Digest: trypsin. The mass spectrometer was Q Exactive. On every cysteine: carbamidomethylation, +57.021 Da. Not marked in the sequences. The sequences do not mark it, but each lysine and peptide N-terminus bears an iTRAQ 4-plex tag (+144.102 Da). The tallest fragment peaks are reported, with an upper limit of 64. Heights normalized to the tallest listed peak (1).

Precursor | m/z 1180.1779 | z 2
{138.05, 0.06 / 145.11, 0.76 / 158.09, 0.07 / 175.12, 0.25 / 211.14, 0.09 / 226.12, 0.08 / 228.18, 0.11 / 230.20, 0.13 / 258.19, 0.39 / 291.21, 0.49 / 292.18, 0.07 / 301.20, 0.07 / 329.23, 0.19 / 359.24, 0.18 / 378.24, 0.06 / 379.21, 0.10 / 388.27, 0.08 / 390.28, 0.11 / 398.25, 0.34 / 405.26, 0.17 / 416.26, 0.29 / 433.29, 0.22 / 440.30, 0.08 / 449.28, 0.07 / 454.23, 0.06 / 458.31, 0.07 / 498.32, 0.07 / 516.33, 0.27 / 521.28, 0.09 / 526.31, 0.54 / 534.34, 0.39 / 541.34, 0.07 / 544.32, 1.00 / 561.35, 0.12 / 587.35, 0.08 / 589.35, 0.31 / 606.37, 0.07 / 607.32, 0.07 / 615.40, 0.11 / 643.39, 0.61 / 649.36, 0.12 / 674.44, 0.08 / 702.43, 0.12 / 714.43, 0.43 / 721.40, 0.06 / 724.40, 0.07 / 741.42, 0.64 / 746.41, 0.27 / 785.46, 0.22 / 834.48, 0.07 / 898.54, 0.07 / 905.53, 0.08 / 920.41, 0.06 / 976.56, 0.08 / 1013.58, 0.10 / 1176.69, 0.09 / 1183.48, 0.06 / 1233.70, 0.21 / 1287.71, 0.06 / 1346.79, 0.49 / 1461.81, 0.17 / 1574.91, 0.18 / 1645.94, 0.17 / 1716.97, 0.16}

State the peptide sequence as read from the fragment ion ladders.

Precursor m/z = 1180.1779, charge = 2+, neutral mass = 2358.341 Da.

y series, read from the C-terminus, starting from water plus a proton (19.018):
y1 175.12: +156.10 = R
y3 359.24: +184.12 = perhaps A + L/I (order unknown)
y5 587.35: +228.11 = perhaps D + L/I, or E + V, or M + P (order unknown)
y7 741.42: +154.07 = perhaps G + P (order unknown)
y9 1176.69: +435.27 = perhaps K(+144.10) + Y (order unknown)
y10 1233.70: +57.01 = G
y11 1346.79: +113.09 = L/I
y12 1461.81: +115.02 = D
y13 1574.91: +113.10 = L/I
y14 1645.94: +71.03 = A
y15 1716.97: +71.03 = A
From the last y ion up to MH+: 642.38 = a gap that this step does not resolve

b ions read from the N-terminal end; the starting point is a proton (1.007):
b1 258.19: +257.18 = L/I with the terminal +144.10
b2 329.23: +71.04 = A
b3 416.26: +87.03 = S
b4 544.32: +128.06 = Q
b5 643.39: +99.07 = V
b6 714.43: +71.04 = A
b7 785.46: +71.03 = A
b9 1013.58: +228.12 = perhaps D + L/I, or E + V (order unknown)

These steps get as far as LASQVAALDLG[435.27 Da][154.07 Da][228.11 Da][184.12 Da]R, leaving the gaps open. Read L as L or I.

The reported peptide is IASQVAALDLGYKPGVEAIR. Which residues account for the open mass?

- YK[+144.1021]: calculated 435.260, observed 435.27
- PG: calculated 154.074, observed 154.07
- VE: calculated 228.111, observed 228.11
- AI: calculated 184.121, observed 184.12
Whole peptide: calculated 2358.351 Da, measured 2358.341.

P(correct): 0.99
Peak labels: whole tag (145.11), y1-NH3 (158.09), y1 (175.12), a1 (230.20), b1 (258.19), b2 (329.23), y3 (359.24), a3 (388.27), b3-H2O (398.25), b3 (416.26), internal-PGVEA (454.23), a4 (516.33), b4-H2O (526.31), b4 (544.32), y5 (587.35), internal-LGYK (606.37), a5 (615.40), b5 (643.39), b6 (714.43), y7-NH3 (724.40), y7 (741.42), b7 (785.46), b9 (1013.58), y9 (1176.69), y10 (1233.70), y11 (1346.79), y12 (1461.81), y13 (1574.91), y14 (1645.94), y15 (1716.97)